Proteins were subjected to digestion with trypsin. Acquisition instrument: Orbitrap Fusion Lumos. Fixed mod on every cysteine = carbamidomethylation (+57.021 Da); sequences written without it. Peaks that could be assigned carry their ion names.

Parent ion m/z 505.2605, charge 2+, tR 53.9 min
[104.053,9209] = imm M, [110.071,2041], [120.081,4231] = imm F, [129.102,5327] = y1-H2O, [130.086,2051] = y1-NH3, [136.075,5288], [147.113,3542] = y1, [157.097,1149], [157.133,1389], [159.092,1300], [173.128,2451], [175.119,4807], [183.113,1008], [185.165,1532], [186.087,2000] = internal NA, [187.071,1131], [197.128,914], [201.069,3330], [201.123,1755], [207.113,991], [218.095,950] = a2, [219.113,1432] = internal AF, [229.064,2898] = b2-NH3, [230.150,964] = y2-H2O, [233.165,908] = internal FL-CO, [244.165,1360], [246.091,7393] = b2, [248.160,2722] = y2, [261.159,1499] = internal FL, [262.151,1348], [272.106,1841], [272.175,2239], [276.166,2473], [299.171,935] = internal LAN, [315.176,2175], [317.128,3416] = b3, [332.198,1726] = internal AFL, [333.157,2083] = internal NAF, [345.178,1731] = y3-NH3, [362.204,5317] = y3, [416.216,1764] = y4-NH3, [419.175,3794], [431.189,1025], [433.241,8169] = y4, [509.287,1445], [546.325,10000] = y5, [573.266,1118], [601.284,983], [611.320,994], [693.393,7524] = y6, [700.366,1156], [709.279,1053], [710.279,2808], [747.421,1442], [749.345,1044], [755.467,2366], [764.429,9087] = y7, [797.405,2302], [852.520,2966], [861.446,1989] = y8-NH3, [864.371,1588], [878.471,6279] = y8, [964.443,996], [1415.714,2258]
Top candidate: MNAFLANTK
Confidence in the match: secure
Theoretical neutral mass: 1008.5063 Da | Bonds covered: 8 of 8 | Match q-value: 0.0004 | Termini: one end was not made by the enzyme